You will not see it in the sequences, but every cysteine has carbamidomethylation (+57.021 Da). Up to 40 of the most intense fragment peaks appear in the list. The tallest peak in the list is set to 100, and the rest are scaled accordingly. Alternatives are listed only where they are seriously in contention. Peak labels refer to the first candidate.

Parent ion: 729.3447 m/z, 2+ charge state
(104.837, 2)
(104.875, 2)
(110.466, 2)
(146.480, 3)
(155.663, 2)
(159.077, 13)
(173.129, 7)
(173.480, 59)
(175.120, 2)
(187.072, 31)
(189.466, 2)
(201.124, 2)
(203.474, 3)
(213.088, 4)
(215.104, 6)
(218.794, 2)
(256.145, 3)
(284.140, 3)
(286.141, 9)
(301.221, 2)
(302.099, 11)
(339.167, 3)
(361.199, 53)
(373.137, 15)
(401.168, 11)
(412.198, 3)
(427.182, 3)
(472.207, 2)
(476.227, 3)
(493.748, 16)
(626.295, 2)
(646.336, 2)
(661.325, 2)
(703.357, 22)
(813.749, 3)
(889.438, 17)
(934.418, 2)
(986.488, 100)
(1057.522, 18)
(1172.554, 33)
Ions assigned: 159.077 a(2), 175.120 y(1), 187.072 b(2), 215.104 int VD, 256.145 int PW-CO, 284.140 int PW, 286.141 b(3), 361.199 y(2), 401.168 b(4), 412.198 int APWG, 472.207 b(5), 476.227 y(3), 493.748 y(8)^2, 626.295 int PWGAVD, 646.336 y(5), 703.357 y(6), 889.438 y(7), 986.488 y(8), 1057.522 y(9), 1172.554 y(10)
Ranking: {"DAVDAPWGAVDWR": "99%"}
Modified residues: none
Elemental formula: C66H92N18O20
Calculated monoisotopic mass: 1456.6735 Da
Mass error: +0.9 ppm
Intensity explained: 73%
Cleavages seen: 10 of 12
Organism: Nitratidesulfovibrio vulgaris
Observed mass: 1456.675 Da
Stretches of unproven order: D1-A2, A9-V10

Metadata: The origin of the sample is Nitratidesulfovibrio vulgaris str. Hildenborough. Cell pellets freeze-thaw lysed, deoxycholate, DTT/IAA, in-solution trypsin digestion, BSA spike, C18 ziptip desalting; nanoLC C18 120-min gradient, Orbitrap Fusion positive mode, CID MS2 in ion trap, label-free. Recorded for this sample: strain: Hildenborough DSM 644; material: whole cell pellet; treatment: no sulfamethoxazole; dose: 0 µM; medium: hydrogen, acetate, sulfate; time: day 31, late stationary phase; extract: tryptic digest of crude extract. Cleavage enzyme: trypsin. Spectra were recorded on Orbitrap Fusion using HCD fragmentation.